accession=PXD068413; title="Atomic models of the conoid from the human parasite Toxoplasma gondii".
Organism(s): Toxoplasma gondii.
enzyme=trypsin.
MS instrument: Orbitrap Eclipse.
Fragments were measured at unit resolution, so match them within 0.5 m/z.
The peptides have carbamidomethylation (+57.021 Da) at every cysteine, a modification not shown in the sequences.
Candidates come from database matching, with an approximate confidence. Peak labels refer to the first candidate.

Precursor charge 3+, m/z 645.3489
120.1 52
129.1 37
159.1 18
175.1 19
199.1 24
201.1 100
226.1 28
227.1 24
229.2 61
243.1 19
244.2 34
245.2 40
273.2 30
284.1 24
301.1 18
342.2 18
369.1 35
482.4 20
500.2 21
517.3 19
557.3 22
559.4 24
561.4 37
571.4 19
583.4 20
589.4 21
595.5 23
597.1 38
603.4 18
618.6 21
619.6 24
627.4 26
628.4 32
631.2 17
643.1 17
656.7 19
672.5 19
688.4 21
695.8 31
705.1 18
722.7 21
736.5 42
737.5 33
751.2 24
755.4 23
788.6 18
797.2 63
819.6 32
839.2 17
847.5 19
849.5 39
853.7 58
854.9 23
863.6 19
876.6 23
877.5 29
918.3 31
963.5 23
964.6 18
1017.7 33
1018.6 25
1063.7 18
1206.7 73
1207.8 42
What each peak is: y2 +PK at 244.2, y5 +EDT at 589.4, y6 +F at 736.5, y7 +L at 849.5, y10 +PFL at 1206.7, y14++ at 797.2, y15++ +L at 853.7, b2 +DL at 229.2, b3 +L at 342.2, y1-H2O at 129.1, y2-H2O at 226.1, y5-H2O at 571.4, a2 at 201.1, immonium F at 120.1, y10 13C at 1207.8
Putative peptide: DLLGSNKPFLLFEDTPK (firm)
Elemental formula: C90H140N20O27
Precursor error: +2.7 ppm
Share of listed intensity explained: 37%
From protein: Uncharacterized protein (TGME49_204880, S8GDW1)
Location: 157-173